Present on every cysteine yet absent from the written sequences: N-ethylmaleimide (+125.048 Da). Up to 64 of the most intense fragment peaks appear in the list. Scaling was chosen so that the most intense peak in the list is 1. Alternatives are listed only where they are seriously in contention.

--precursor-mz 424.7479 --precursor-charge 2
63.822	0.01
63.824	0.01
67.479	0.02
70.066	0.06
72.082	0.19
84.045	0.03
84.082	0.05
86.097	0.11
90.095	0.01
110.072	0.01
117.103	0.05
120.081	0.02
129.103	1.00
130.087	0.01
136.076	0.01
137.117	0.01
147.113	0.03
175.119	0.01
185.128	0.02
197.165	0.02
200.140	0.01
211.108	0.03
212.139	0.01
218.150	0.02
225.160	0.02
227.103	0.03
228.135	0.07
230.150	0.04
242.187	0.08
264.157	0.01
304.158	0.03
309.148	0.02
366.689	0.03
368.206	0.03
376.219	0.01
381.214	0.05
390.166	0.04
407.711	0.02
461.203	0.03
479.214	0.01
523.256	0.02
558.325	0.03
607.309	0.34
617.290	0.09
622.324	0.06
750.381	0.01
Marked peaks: 70.066 -> imm(P) | 84.045 -> imm(E-H2O) | 84.082 -> imm(K-NH3) | 86.097 -> imm(L/I) | 129.103 -> y1-H2O | 130.087 -> y1-NH3 | 136.076 -> imm(Y) | 147.113 -> y1 | 200.140 -> y2-H2O | 218.150 -> y2 | 225.160 -> b2-NH3 | 242.187 -> b2 | 304.158 -> y5(2+) | 368.206 -> y6(2+) | 381.214 -> y3 | 390.166 -> int PEY | 461.203 -> int PEYA | 607.309 -> y5
Shortlist:
1. LKPEYAK (good)
Modifications: none; Calculated mass: 847.4804 Da; Precursor error: +1.1 ppm; Backbone bonds with an ion: 5 of 6; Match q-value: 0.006; Measured neutral mass: 847.481 Da; Order not fixed by the main ion series: P3-E4

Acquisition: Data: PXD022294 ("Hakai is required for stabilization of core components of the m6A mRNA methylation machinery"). The sample was prepared from Drosophila melanogaster. Sample conditions: strain: S2R+; material: cells; silac mix: Hakai knockdown (heavy) vs lacZ control knockdown (light), forward. The protein sample was treated with trypsin for digestion. Fragmentation was carried out by HCD, with Q Exactive Plus as the instrument.